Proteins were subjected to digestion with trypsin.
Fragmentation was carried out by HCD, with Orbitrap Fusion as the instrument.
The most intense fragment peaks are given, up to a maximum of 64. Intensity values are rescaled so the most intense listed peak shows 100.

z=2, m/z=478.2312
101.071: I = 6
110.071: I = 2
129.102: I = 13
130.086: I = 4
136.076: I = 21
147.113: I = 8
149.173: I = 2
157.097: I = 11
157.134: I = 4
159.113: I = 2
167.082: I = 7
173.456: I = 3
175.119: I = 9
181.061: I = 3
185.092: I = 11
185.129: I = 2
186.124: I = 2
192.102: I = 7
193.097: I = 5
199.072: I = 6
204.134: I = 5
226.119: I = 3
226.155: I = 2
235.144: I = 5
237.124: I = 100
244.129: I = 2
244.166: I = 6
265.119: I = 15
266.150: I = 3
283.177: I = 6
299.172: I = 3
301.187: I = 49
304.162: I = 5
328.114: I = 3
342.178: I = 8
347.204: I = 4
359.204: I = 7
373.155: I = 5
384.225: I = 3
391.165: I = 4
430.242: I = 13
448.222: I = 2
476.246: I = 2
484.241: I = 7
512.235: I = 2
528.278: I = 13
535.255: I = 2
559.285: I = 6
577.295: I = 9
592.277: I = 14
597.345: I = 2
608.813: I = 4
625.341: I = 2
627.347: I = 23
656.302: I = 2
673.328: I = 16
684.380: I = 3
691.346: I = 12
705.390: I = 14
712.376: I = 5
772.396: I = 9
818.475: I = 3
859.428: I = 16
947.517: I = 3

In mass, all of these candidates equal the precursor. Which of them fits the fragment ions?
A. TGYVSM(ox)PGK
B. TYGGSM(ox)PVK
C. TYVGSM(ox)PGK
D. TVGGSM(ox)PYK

(C)
Matched ions (b and y): 5 for A, 4 for B, 8 for C and 1 for D.

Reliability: 99%
Matched peaks:
129.102 → y1-H2O+
130.086 → y1-NH3+
136.076 → imm. Y
147.113 → y1+
157.097 → int. VG
186.124 → y2-H2O+
204.134 → y2+
226.119 → int. VGS-H2O
237.124 → a2+
244.129 → int. VGS
265.119 → b2+
283.177 → y3-H2O+
301.187 → y3+
384.225 → y4-CH4SO+
391.165 → int. VGSM(ox)
448.222 → y4+
528.278 → y6-CH4SO+
535.255 → y5+
592.277 → y6+
627.347 → y7-CH4SO+
673.328 → y7-H2O+
691.346 → y7+